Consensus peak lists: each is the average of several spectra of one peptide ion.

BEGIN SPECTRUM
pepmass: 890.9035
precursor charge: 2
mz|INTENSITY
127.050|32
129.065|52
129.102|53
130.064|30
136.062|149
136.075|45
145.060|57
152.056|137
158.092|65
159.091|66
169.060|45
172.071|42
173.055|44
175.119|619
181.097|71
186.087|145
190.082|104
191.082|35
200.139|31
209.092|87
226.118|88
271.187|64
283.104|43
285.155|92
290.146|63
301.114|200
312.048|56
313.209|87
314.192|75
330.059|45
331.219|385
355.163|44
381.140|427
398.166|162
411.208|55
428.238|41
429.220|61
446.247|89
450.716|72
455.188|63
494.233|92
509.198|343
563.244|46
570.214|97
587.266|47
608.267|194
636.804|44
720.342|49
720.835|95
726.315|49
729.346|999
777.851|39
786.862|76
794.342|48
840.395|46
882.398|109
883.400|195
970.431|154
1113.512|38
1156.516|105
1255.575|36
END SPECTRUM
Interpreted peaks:
ion	m/z
int(N(deam)G-CO)	145.060
y1-NH3	158.092
immonium W	159.091
int(N(deam)G)	173.055
y1	175.119
a2	181.097
int(GQ)	186.087
b2-H2O	191.082
b2	209.092
int(PQ)	226.118
int(GQV)	285.155
int(N(deam)GQ)	301.114
y2-H2O	313.209
y2-NH3	314.192
y2	331.219
b4	381.140
int(PN(deam)GQ)	398.166
y3-H2O	428.238
y3-NH3	429.220
y3	446.247
y7++	450.716
int(PQND)	455.188
y8++	494.233
b5	509.198
int(PQNDD)	570.214
b6	608.267
y10++	636.804
y12-H2O++	720.342
y12-NH3++	720.835
int(PQNDDR)	726.315
y12++	729.346
y13-H2O++	777.851
y13++	786.862
b7	794.342
y7-NH3	883.400
y8-NH3	970.431
y9-NH3	1156.516
y10-NH3	1255.575
Peptide call: Q(pyro)PN(deam)GQVWSPQNDDRR
Conf.: near certain
Competing matches: -
Formula: C74H109N25O27
Calculated mass: 1779.7925 Da
Cleavages seen: 10 of 14
From protein: Penicillin-binding protein 1B (mrcB, P02919)
Species: Escherichia coli
Stretches of unproven order: Q1-P2, P9-D12

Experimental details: In terms of species, the sample is from Escherichia coli. For these spectra the fragmentation method was HCD.